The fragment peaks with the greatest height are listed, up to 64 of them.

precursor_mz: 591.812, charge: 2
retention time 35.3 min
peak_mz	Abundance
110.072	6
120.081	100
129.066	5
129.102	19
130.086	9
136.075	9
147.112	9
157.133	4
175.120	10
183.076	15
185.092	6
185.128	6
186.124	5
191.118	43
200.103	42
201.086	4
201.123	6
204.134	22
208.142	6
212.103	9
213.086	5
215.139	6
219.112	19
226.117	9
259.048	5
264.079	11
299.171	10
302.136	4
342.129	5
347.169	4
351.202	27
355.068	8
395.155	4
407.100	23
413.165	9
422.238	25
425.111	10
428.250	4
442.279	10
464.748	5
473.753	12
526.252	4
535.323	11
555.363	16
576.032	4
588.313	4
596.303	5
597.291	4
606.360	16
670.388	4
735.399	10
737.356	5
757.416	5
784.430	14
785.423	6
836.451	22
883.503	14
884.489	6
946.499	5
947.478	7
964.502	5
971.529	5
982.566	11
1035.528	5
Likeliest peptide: FAQTEALAFGK
Assignment confidence: 0.99
Mods: none
Elemental formula: C55H83N13O16
Share of listed intensity explained: 61%
Bonds covered: 9 of 10
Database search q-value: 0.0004
Stretches of unproven order: F1-A2
Ion assignments:
147.112 → y1
204.134 → y2
351.202 → y3
422.238 → y4
535.323 → y5
606.360 → y6
735.399 → y7
836.451 → y8
964.502 → y9
219.112 → b2
347.169 → b3
129.102 → y1-H2O
130.086 → y1-NH3
186.124 → y2-H2O
946.499 → y9-H2O
947.478 → y9-NH3
473.753 → y9-H2O++
191.118 → a2
157.133 → AL-CO internal
183.076 → EA-H2O internal
185.128 → AL internal
200.103 → AQ internal
201.086 → EA internal
302.136 → TEA internal
120.081 → imm. F

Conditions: Digestion was done with trypsin. Instrument = Q Exactive; fragmentation = HCD.